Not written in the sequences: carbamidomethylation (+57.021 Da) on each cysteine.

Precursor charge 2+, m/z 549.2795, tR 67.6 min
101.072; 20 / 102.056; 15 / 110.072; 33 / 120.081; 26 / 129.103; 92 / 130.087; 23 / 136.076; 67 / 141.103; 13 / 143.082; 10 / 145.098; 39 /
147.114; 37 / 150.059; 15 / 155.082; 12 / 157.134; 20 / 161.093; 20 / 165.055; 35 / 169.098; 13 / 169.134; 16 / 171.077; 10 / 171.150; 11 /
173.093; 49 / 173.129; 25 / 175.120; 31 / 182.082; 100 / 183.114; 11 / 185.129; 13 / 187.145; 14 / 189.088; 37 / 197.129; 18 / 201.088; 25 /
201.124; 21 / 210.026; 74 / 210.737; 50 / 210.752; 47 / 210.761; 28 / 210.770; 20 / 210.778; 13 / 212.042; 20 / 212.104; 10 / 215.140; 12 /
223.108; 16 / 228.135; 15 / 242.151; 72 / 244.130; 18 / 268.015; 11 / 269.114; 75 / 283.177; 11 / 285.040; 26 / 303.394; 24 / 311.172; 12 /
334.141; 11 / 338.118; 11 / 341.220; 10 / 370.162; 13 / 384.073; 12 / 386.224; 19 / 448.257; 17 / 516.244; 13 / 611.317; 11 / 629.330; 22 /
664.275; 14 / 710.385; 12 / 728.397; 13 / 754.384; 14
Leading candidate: GDKNTIVTSY (99%)
Formula: C47H76N12O18
Monoisotopic mass: 1096.5401 Da
Precursor error: +4.0 ppm
Intensity explained: 20%
Cleavages seen: 5 of 9
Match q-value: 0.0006
From protein: Aconitate hydratase, mitochondrial (mAcon1, Q9VIE8)
Location: 471-480
Observed mass: 1096.544 Da
Order not shown by the fragments: G1-T5
Fragment assignments:
y1 182.082
y2 269.114
y3 370.162
b5 516.244
b6 629.330
b7 728.397
b6-H2O 611.317
b7-H2O 710.385
imm. Y 136.076

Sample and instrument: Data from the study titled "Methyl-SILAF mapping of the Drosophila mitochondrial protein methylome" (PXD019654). Source species: Drosophila melanogaster. Proteins were proteolysed with trypsin. Fragmentation type: HCD.